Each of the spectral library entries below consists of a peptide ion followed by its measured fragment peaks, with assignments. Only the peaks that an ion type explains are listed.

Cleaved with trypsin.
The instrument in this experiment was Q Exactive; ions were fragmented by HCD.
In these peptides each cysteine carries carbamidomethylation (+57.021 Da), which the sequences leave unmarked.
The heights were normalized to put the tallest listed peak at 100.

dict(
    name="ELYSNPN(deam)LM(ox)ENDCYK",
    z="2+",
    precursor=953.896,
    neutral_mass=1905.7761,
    data={136.076: (100, "immonium Y"), 147.113: (7, "y1"), 212.103: (8, "int. NP"), 213.087: (8, "int. PN(deam)"), 215.139: (56, "a2"), 223.108: (8, "int. YS-CO"), 225.123: (10, "b2-H2O"), 233.092: (11, "int. YS-H2O"), 243.134: (52, "b2"), 251.103: (12, "int. YS"), 310.176: (8, "y2"), 347.135: (8, "int. YSN-H2O"), 365.145: (10, "int. YSN"), 388.186: (14, "b3-H2O"), 406.197: (9, "b3"), 470.207: (17, "y3"), 475.219: (8, "b4-H2O"), 585.234: (15, "y4"), 650.763: (23, "y10²⁺"), 699.276: (11, "y5"), 828.319: (12, "y6"), 911.357: (8, "y7-CH4SO"), 975.354: (11, "y7"), 1024.441: (8, "y8-CH4SO"), 1088.439: (9, "y8"), 1203.468: (8, "y9"), 1236.521: (49, "y10-CH4SO"), 1300.520: (57, "y10"), 1350.565: (6, "y11-CH4SO"), 1414.563: (7, "y11"), 1437.596: (9, "b12"), 1501.595: (10, "y12")}
)
Conf.: confident, 99%